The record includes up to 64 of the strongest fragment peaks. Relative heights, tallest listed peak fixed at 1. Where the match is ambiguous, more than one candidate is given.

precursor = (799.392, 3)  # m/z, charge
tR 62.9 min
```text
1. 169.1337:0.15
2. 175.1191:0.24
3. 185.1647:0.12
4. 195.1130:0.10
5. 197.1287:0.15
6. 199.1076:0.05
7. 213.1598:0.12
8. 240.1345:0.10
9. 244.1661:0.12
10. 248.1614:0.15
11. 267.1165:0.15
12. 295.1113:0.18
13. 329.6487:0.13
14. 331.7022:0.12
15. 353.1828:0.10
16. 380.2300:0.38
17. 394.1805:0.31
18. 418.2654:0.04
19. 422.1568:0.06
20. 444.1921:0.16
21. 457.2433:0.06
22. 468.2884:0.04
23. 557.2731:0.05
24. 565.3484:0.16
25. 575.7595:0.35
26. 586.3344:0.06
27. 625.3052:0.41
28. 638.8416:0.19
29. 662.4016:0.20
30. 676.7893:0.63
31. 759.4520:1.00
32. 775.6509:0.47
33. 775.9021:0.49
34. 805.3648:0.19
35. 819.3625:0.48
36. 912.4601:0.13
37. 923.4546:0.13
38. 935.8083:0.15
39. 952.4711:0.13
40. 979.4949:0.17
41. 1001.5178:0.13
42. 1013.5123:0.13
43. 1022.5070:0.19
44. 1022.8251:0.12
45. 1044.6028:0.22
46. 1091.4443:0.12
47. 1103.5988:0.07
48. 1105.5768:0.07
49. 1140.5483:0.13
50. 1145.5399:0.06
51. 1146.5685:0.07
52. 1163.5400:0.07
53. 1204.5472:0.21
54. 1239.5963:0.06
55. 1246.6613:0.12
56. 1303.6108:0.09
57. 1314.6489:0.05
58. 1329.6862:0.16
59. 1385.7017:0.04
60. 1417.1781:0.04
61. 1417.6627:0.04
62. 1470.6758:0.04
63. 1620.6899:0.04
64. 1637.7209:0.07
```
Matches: {"DRDRDLYTDSDWVPPPPPVR": "probable"}
Mods: none
Elemental formula: C106H158N30O34
Calculated mass: 2395.1557 Da
Species: Mus musculus
Observed mass: 2395.154 Da
Labelled peaks:
175.1191  y1+
468.2884  y4+
565.3484  y5+
662.4016  y6+
331.7022  y6++
759.4520  y7+
380.2300  y7++
1044.6028  y9+
1246.6613  y11+
329.6487  b5++
575.7595  b9++
676.7893  b11++
1637.7209  b13+
819.3625  b13++
1620.6899  b13-NH3+

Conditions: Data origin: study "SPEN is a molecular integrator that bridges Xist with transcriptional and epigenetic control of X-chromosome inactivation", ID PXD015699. The biological source of the sample is Mus musculus. The protein sample was treated with trypsin for digestion. Acquired on Q Exactive HF-X with HCD.